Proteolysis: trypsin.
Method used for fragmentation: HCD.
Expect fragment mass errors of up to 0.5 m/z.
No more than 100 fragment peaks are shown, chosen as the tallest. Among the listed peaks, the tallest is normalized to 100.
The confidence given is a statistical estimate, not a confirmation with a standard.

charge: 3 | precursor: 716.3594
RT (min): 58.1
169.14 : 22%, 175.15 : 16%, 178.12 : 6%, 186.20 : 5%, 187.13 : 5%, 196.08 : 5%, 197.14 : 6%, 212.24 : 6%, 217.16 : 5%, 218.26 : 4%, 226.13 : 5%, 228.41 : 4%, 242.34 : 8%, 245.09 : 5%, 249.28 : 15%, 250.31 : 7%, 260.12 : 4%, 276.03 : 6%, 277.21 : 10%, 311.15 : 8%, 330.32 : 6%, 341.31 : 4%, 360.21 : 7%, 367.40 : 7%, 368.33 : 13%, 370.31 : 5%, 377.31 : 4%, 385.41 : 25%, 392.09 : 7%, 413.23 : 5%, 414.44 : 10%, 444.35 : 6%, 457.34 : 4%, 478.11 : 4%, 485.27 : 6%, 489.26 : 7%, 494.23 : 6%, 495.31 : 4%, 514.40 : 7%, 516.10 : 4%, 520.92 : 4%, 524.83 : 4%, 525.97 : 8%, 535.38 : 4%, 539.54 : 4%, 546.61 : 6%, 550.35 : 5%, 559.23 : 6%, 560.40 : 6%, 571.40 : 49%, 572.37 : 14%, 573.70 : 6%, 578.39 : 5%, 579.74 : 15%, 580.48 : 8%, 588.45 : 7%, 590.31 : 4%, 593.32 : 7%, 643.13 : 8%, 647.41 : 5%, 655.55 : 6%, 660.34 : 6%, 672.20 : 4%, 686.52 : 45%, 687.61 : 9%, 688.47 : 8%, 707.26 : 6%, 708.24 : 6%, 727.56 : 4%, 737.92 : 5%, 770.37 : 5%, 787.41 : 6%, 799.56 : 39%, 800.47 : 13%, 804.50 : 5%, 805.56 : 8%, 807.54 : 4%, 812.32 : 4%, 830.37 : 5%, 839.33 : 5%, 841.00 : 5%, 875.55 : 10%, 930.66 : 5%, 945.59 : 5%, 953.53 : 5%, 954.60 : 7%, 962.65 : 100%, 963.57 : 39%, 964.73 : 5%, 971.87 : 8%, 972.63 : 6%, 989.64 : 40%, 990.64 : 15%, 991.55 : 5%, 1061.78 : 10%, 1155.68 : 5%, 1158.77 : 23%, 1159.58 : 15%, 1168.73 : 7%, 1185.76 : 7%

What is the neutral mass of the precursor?
2146.056 Da, where the mass equals 3 times (m/z − 1.00728).

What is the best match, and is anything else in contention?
{"VDKDTTGSANPVYLDGEPIR": "99%"}

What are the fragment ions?
y1 +R: 175.15
y3 +PI: 385.41
y4 +E: 514.40
y5 +G: 571.40
y6 +D: 686.52
y7 +L: 799.56
y8 +Y: 962.65
y9 +V: 1061.78
y10 +P: 1158.77
y10++: 579.74
b8: 804.50
b9 +A: 875.55
b10 +N: 989.64
b12 +PV: 1185.76
y3-H2O: 367.40
y3-NH3: 368.33
y8-NH3: 945.59
y5 13C: 572.37
y6 13C: 687.61
y7 13C: 800.47
y8 13C: 963.57
b10 13C: 990.64
y10 13C: 1159.58

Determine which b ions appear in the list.
b8, b9, b10 and b12.

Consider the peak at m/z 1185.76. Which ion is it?
m/z 1185.76, ion b12, the first 12 residues (VDKDTTGSANPV), charge 1+.

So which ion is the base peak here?
The identity of the m/z 962.65 peak is y8: the last 8 residues (YLDGEPIR), charge 1+.

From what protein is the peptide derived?
S-layer-like array-related protein (DR_1185, Q9RV45), residues 42 to 61.